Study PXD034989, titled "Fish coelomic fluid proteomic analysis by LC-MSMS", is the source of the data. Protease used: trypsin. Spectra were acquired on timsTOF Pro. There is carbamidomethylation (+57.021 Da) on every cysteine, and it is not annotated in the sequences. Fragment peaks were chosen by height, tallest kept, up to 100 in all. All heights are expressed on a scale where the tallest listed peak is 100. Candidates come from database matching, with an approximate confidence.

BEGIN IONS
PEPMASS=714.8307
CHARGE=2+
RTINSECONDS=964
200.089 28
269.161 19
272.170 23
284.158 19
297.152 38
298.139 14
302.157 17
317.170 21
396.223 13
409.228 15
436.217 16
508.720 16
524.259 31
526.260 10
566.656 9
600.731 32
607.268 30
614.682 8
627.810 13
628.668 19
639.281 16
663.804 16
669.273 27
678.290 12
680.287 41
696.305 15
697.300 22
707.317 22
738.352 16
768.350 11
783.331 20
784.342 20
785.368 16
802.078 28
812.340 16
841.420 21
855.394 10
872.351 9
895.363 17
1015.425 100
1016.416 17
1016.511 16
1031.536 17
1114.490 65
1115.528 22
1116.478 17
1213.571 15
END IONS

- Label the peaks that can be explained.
  * 272.170 = y2
* 409.228 = y3
* 524.259 = y4
* 639.281 = y5
* 696.305 = y6
* 783.331 = y7
* 1015.425 = y9
* 1114.490 = y10
* 1213.571 = y11
* 678.290 = y6-H2O
* 297.152 = b3-H2O
* 298.139 = b3-NH3
* 396.223 = b4-H2O

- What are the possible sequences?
  NTVVTMSGDDHPR, 99%

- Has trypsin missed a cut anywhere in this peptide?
  None present.

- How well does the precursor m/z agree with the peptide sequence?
  Against the calculated m/z of 714.8304, the error is +0.4 ppm.